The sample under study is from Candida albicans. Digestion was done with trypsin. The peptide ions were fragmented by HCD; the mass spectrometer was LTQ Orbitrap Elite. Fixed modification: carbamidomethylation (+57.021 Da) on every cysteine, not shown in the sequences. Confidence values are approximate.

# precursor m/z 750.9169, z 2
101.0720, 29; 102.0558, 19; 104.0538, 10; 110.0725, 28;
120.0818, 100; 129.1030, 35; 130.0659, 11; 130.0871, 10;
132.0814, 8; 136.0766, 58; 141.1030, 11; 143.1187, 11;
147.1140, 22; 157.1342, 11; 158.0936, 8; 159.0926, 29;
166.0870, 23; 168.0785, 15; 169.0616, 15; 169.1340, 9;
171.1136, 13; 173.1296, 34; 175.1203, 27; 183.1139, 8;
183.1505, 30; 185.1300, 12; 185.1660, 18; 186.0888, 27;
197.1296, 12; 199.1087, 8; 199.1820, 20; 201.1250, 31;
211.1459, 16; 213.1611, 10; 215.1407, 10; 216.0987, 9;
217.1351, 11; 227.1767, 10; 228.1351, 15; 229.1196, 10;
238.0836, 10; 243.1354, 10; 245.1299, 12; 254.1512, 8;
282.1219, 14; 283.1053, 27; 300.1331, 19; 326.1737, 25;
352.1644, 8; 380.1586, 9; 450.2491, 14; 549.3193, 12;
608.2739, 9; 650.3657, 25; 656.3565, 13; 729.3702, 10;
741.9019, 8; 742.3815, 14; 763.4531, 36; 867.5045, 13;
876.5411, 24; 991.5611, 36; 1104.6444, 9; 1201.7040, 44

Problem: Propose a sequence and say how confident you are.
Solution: QGNPLDILTVFQR, 0.99

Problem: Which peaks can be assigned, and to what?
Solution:
101.0720	a1+
120.0818	immonium F
158.0936	a2+
168.0785	b2-H2O+
169.0616	b2-NH3+
173.1296	TV-CO internal
175.1203	y1+
183.1139	TV-H2O internal
183.1505	PL-CO internal
186.0888	b2+
197.1296	LT-H2O internal
199.1820	IL-CO internal
201.1250	TV internal
211.1459	PL internal
215.1407	LT internal
227.1767	IL internal
229.1196	LD internal
282.1219	b3-H2O+
283.1053	b3-NH3+
300.1331	b3+
326.1737	PLD internal
380.1586	b4-NH3+
450.2491	y3+
549.3193	y4+
608.2739	b6-NH3+
650.3657	y5+
763.4531	y6+
876.5411	y7+
991.5611	y8+
1104.6444	y9+
1201.7040	y10+

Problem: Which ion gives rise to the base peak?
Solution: The ion at m/z 120.0818 is immonium F, corresponding to the immonium ion of phenylalanine.

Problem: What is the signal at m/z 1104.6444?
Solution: Peak at m/z 1104.6444, assigned y9+: the last 9 residues (LDILTVFQR), charge 1+.

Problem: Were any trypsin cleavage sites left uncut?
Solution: Missed cleavages: none.